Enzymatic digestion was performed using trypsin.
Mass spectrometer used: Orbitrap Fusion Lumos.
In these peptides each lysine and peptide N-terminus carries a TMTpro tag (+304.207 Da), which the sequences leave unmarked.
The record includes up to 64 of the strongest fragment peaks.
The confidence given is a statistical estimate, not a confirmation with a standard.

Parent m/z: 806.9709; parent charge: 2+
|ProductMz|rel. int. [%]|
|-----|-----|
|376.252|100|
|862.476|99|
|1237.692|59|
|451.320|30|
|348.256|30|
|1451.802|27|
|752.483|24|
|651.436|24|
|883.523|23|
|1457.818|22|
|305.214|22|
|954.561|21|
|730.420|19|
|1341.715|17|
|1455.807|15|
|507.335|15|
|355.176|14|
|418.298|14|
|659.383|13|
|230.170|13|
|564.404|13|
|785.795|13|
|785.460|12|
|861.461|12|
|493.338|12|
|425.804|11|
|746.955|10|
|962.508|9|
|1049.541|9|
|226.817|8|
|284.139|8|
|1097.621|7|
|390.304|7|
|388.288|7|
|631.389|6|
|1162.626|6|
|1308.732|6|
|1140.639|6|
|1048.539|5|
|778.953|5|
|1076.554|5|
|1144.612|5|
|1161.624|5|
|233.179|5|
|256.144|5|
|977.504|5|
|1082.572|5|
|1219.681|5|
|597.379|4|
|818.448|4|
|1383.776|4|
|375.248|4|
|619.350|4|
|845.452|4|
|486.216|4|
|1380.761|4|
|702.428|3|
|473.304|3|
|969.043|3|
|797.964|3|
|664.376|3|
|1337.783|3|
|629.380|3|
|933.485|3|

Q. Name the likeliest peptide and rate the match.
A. APWAMTSLK
Probability correct: 99%

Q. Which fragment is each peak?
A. internal PW-28 256.144, internal PW 284.139, intact tag 305.214, a1 348.256, internal PWA 355.176, b1 376.252, y1 451.320, b2 473.304, internal PWAM 486.216, y2 564.404, y8^2 619.350, a3 631.389, y3 651.436, b3 659.383, a4 702.428, b4 730.420, y4 752.483, precursor-18^2 797.964, b5 861.461, y5 883.523, y6 954.561, b6 962.508, b7 1049.541, y7 1140.639, b8-18 1144.612, b8 1162.626, y8-18 1219.681, y8 1237.692
Probably mixed in: IKYPM(ox)LADPTFQLTR (3+, m/z 806.79): y5 664.376, y7 862.476, y8 977.504, y9 1048.539, y10 1161.624